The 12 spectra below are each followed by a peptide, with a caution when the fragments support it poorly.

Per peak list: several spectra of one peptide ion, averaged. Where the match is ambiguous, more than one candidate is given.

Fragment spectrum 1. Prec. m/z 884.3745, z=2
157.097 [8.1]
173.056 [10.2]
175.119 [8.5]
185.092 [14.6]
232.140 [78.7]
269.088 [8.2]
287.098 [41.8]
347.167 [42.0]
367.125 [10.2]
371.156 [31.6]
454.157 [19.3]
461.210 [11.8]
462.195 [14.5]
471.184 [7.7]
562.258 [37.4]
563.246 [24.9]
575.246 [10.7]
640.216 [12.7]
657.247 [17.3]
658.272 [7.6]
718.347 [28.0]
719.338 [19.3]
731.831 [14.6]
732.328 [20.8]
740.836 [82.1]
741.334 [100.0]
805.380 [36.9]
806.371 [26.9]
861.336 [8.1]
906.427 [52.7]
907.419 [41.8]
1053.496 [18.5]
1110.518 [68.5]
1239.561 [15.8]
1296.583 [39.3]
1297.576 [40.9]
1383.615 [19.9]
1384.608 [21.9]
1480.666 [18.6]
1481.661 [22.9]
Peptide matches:
* N(deam)GN(deam)PSGEGFTSGVTNN(deam)GR (98%)
Fragment ions: 741.334 [y15 2+ isotope], 740.836 [y15 2+], 232.140 [y2], 1110.518 [y11], 906.427 [y9], 347.167 [y3], 287.098 [int(NN(deam)G)], 907.419 [y9 isotope], 1297.576 [y13 isotope], 1296.583 [y13], 562.258 [y5], 805.380 [y8], 371.156 [int(PSGE)], 718.347 [y7], 806.371 [y8 isotope], 1481.661 [y15 isotope], 1384.608 [y14 isotope], 732.328 [y15-NH3 2+], 1383.615 [y14], 454.157 [b5-H2O], 1480.666 [y15], 1053.496 [y10], 1239.561 [y12], 185.092 [int(PS)], 731.831 [y15-H2O 2+], 640.216 [b7-H2O], 461.210 [y4], 575.246 [int(PSGEGF)], 173.056 [b2], 367.125 [b4-H2O], 175.119 [y1], 157.097 [int(GV)]

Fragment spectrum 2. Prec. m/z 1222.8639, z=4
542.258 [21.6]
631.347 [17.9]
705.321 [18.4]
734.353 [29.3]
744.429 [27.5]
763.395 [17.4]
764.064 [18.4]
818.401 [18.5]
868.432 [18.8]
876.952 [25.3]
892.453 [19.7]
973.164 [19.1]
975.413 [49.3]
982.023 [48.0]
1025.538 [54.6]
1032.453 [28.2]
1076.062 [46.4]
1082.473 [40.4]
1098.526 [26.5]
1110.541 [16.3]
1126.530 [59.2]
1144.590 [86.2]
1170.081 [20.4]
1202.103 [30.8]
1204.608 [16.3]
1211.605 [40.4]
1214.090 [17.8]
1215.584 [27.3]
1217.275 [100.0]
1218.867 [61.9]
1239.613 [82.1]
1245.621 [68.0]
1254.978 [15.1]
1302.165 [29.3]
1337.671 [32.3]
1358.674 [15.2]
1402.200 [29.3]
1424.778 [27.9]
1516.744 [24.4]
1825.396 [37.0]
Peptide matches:
* NVAQEYLNGHIPGAVFFDIEALSDHTSPLPHMLPRPETFAVAMR (90%)
Fragment ions: 1217.275 [y33 3+], 1144.590 [y20 2+], 1239.613 [b11], 1245.621 [y22 2+], 1126.530 [b10], 1025.538 [y18 2+], 982.023 [y17 2+], 1076.062 [y19 2+], 1211.605 [a11], 1825.396 [y33 2+], 1337.671 [y24 2+], 1202.103 [y21 2+], 1302.165 [y23 2+], 1402.200 [y25 2+], 1098.526 [a10], 876.952 [y15 2+], 542.258 [b5], 868.432 [y23 3+], 818.401 [b7], 705.321 [b6], 763.395 [y20 3+], 1254.978 [y34 3+]

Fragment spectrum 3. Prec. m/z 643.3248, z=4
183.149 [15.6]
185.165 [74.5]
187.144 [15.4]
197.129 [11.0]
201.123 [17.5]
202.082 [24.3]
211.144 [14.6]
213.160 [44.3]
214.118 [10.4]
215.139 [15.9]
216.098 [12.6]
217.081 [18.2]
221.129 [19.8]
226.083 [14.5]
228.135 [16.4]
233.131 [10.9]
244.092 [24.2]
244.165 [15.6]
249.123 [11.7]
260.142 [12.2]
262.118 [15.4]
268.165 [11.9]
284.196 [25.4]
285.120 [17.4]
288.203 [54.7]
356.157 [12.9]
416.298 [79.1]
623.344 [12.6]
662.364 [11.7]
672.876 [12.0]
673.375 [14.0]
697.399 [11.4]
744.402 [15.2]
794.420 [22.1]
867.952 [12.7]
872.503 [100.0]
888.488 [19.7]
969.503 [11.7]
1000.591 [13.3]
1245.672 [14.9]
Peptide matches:
* NSTAM(ox)LTTFNEVNMKPIMDLRK (90%)
Fragment ions: 872.503 [y7], 416.298 [y3], 202.082 [b2], 794.420 [y13 2+], 285.120 [b3-H2O], 1245.672 [y10], 673.375 [y11 2+ isotope], 1000.591 [y8], 356.157 [b4-H2O], 867.952 [y14 2+], 623.344 [y10 2+], 672.876 [y11 2+], 662.364 [y5]

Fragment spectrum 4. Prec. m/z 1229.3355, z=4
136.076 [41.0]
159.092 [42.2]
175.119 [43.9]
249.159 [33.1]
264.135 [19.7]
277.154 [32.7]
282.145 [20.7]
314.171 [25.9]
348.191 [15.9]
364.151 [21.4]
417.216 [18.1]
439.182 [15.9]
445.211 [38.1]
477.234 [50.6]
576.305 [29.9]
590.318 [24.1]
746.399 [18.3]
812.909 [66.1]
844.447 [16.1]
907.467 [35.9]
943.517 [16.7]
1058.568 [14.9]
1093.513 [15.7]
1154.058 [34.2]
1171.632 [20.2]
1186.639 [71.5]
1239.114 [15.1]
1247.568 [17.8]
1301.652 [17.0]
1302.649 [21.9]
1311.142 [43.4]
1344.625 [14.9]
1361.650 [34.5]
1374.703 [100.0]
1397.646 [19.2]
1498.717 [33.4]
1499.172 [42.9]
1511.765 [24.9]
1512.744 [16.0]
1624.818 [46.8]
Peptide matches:
* M(ox)SPLPTVEN(deam)QFTPTTAWSTSVGSGIGNFYSN(deam)LHPALADNVVYAADR (25%)
* M(ox)SPLPTVEN(deam)QFTPTTAWSTSVGSGIGN(deam)FYSNLHPALADNVVYAADR (20%)
* M(ox)SPLPTVENQFTPTTAWSTSVGSGIGN(deam)FYSN(deam)LHPALADNVVYAADR (15%)
* something unlisted (40%)
The fragments leave the site open.
Fragment ions (first sequence): 1374.703 [y13], 812.909 [y15 2+], 1624.818 [y15], 175.119 [y1], 159.092 [immonium W], 136.076 [immonium Y], 445.211 [b4], 907.467 [y8], 1498.717 [y29 2+], 1511.765 [y14], 1302.649 [y25-H2O 2+], 417.216 [a4], 1512.744 [y14 isotope], 1093.513 [y10], 1344.625 [b12-H2O]

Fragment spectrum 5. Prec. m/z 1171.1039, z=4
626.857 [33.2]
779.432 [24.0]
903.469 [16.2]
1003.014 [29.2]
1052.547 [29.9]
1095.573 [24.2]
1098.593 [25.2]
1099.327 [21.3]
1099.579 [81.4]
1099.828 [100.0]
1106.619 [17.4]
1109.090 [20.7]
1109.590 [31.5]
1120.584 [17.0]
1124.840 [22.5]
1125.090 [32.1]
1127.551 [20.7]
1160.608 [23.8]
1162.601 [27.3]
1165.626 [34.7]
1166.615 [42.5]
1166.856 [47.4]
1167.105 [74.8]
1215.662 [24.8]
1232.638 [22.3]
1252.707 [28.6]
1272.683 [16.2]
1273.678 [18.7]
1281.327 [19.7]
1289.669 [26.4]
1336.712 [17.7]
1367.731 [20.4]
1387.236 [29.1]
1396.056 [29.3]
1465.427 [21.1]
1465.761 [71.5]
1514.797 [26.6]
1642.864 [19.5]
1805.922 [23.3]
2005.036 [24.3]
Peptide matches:
* NATPITN(deam)KFTNTSGFANKTQDVLLVAQYQFDFGLRPSIAYTK (25%)
* NATPITNKFTN(deam)TSGFANKTQDVLLVAQYQFDFGLRPSIAYTK (25%)
* NATPITNKFTNTSGFAN(deam)KTQDVLLVAQYQFDFGLRPSIAYTK (20%)
* N(deam)ATPITNKFTNTSGFANKTQDVLLVAQYQFDFGLRPSIAYTK (20%)
The fragments leave the site open.
Fragment ions (first sequence): 1099.828 [y39 4+ isotope], 1099.579 [y39 4+], 1167.105 [precursor-NH3 4+ isotope], 1465.761 [y39 3+], 1166.856 [precursor-NH3 4+], 1166.615 [precursor-H2O 4+], 1165.626 [y20 2+], 626.857 [y11 2+], 1125.090 [y40 4+ isotope], 1109.590 [y19 2+ isotope], 1052.547 [y18 2+], 1003.014 [y17 2+], 1387.236 [y24 2+], 1252.707 [y11], 1514.797 [y13], 1289.669 [b24 2+], 2005.036 [y17], 779.432 [y7], 1805.922 [y15], 1124.840 [y40 4+], 1109.090 [y19 2+], 1367.731 [y12], 1642.864 [y14], 1336.712 [y23 2+], 903.469 [y15 2+], 1272.683 [y22 2+]

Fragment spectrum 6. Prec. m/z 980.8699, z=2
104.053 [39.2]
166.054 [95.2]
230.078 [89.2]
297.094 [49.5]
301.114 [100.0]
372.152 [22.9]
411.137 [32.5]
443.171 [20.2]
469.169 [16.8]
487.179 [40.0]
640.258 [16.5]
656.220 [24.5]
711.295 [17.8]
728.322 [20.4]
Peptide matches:
* NDAADLGAAGGM(ox)GGMGGMGGMM(ox) (40%)
* NDAADLGAAGGMGGM(ox)GGMGGMM(ox) (30%)
* NDAADLGAAGGM(ox)GGMGGMGGM(ox)M (5%)
* NDAADLGAAGGMGGM(ox)GGMGGM(ox)M (5%)
* something unlisted (20%)
The fragments leave the site open.
Fragment ions (first sequence): 301.114 [b3], 166.054 [y1], 230.078 [b2], 297.094 [y2], 487.179 [b5], 104.053 [immonium M], 411.137 [y4], 656.220 [y7], 372.152 [b4], 728.322 [b8], 711.295 [b8-NH3], 469.169 [b5-H2O], 640.258 [b7-NH3]

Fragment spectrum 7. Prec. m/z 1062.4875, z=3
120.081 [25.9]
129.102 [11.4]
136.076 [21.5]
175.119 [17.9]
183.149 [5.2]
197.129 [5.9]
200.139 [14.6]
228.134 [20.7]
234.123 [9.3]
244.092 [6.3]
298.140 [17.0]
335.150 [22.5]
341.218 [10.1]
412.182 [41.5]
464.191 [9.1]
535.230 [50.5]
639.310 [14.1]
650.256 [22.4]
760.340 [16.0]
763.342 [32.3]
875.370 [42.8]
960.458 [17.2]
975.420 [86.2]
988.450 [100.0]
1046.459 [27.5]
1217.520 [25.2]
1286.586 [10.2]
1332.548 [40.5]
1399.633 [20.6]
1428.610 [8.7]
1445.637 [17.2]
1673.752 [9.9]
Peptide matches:
* NFFDHVDIPAENIN(deam)LLN(deam)GNAPDIDAEC(cam)R (95%)
Fragment ions: 988.450 [b8], 975.420 [y8], 535.230 [y4], 875.370 [b7], 412.182 [int(PAEN)], 1332.548 [y12], 763.342 [y6], 1046.459 [y9], 120.081 [immonium F], 1217.520 [y11], 335.150 [y2], 650.256 [y5], 228.134 [int(NI)], 1399.633 [b12], 175.119 [y1], 1445.637 [y13], 960.458 [a8], 298.140 [int(PAE)], 760.340 [b6], 200.139 [int(NI-CO)], 1673.752 [y15], 234.123 [a2], 464.191 [y3], 1428.610 [y13-NH3], 244.092 [int(EN)]

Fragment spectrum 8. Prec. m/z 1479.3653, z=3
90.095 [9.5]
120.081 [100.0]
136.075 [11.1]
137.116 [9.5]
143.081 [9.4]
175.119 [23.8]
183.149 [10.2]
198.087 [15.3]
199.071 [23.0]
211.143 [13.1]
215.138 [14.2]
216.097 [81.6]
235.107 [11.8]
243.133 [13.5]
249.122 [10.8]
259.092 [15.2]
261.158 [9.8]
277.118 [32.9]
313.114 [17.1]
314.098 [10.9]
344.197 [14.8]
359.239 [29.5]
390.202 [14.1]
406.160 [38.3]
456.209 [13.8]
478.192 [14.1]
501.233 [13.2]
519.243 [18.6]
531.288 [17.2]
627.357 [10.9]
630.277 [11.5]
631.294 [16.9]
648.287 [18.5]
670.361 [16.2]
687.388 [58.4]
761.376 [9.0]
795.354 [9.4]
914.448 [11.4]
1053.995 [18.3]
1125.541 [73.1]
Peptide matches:
* NTDFFGLVDGLNFAVQYQGKN(deam)GNPSGEGFTSGVTNN(deam)GRDALR (55%)
* something unlisted (45%)
Fragment ions: 120.081 [immonium F], 216.097 [b2], 687.388 [y6], 359.239 [y3], 175.119 [y1], 199.071 [b2-NH3], 1053.995 [y21 2+], 313.114 [b3-H2O], 670.361 [y6-NH3], 198.087 [b2-H2O], 344.197 [y6 2+], 478.192 [b4], 136.075 [immonium Y], 314.098 [b3-NH3], 249.122 [int(FT)]

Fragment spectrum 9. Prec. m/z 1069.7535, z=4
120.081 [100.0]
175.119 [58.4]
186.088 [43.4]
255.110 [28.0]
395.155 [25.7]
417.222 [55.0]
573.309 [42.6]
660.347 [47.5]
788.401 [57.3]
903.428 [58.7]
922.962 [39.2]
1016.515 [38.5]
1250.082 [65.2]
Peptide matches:
* NASLGEM(ox)ITNLSGMGVSVPN(deam)GFATTADAFNQFLDQSGVNQR (25%)
* NASLGEMITNLSGM(ox)GVSVPN(deam)GFATTADAFNQFLDQSGVNQR (25%)
* NASLGEM(ox)ITNLSGMGVSVPNGFATTADAFN(deam)QFLDQSGVNQR (5%)
* something unlisted (45%)
The fragments leave the site open.
Fragment ions (first sequence): 120.081 [immonium F], 1250.082 [y23 2+], 903.428 [y8], 175.119 [y1], 788.401 [y7], 417.222 [y3], 660.347 [y6], 186.088 [b2], 573.309 [y5], 1016.515 [y9], 255.110 [b3-H2O]

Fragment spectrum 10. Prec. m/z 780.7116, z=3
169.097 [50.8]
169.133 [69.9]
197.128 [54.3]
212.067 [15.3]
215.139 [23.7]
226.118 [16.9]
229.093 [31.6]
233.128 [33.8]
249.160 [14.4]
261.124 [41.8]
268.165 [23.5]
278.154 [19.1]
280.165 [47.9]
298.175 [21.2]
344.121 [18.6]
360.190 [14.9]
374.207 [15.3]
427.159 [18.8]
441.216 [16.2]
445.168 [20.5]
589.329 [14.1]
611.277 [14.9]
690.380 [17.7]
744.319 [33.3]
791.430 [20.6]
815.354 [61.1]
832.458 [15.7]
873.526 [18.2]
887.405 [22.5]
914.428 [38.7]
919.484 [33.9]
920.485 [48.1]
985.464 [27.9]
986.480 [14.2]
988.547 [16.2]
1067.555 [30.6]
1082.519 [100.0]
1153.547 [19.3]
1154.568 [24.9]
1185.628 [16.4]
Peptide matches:
* NNDTVTTSAPVTAFGATTTN(deam)N(deam)IK (35%)
* N(deam)N(deam)DTVTTSAPVTAFGATTTNNIK (25%)
* something unlisted (40%)
The fragments leave the site open.
Fragment ions (first sequence): 1082.519 [b11-H2O], 815.354 [b8-H2O], 280.165 [int(PVT-H2O)], 229.093 [b2], 268.165 [int(APV)], 887.405 [b9-NH3], 298.175 [int(PVT)], 445.168 [b4], 427.159 [b4-H2O], 344.121 [b3], 212.067 [b2-NH3]

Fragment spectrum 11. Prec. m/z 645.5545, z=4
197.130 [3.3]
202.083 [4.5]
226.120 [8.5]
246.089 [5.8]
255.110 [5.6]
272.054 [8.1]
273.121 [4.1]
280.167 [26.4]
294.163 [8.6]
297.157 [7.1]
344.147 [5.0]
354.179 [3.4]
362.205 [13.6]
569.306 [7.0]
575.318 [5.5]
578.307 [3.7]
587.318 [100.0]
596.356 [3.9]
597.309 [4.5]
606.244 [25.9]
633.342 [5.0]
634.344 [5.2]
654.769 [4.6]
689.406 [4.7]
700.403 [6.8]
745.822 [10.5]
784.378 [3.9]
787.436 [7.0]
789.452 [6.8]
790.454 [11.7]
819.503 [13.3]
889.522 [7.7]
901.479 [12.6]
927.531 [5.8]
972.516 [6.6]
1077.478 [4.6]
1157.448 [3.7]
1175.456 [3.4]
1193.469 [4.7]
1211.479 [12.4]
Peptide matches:
* MSQTVH(ph)FQGN(deam)PVTVANSIPQAGSK (90%)
Fragment ions: 587.318 [y6], 362.205 [y4], 901.479 [y9], 294.163 [y6 2+], 226.120 [int(PQ)], 297.157 [int(PQA)], 787.436 [y8], 569.306 [y6-H2O], 700.403 [y7], 972.516 [y10], 255.110 [int(ANS-H2O)], 202.083 [int(NS)], 273.121 [int(ANS)], 578.307 [y12-NH3 2+], 354.179 [int(PQAG)], 197.130 [int(PV)]

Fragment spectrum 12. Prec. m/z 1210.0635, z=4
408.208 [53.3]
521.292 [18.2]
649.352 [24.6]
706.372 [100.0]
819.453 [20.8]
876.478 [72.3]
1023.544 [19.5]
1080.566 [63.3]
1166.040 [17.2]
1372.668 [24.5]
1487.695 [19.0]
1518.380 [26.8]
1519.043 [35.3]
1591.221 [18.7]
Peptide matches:
* NGNPSGEGFTSGVTNNGRDALRQNGDGVGGSITYDYEGFGIGGAISSSK (60%)
* something unlisted (40%)
Fragment ions: 706.372 [y8], 876.478 [y10], 1080.566 [y12], 408.208 [y4], 649.352 [y7], 1372.668 [y14], 819.453 [y9], 1023.544 [y11], 1487.695 [y15], 521.292 [y5]

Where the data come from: Source organism: Escherichia coli. Fragmentation type: HCD.